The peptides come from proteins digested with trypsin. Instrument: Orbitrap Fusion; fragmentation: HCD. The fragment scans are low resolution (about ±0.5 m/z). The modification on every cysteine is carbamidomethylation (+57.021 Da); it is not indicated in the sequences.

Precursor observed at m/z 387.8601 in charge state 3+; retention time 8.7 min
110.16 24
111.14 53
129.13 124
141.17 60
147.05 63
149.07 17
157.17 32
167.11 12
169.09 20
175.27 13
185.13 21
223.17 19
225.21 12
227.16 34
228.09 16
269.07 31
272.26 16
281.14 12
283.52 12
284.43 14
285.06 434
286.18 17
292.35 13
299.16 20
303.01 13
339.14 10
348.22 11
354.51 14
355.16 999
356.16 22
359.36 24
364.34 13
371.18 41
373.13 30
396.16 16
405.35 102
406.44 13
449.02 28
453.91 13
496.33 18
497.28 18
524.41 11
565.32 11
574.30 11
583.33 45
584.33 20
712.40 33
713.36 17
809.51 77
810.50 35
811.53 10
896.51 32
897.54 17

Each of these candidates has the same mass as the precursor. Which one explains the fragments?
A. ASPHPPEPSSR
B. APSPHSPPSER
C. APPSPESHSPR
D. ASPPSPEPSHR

Select C (APPSPESHSPR). Ion matches (b and y): 3 for A, 6 for B, 13 for C and 5 for D.

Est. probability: 99%
Interpreted peaks: y3 359.36 | y5 583.33 | y6 712.40 | y7 809.51 | y7^2 405.35 | y8 896.51 | y8^2 449.02 | b2 169.09 | y1-H2O 157.17 | a2 141.17 | imm. H 110.16 | y5+i 584.33 | y6+i 713.36 | y7+i 810.50 | y8+i 897.54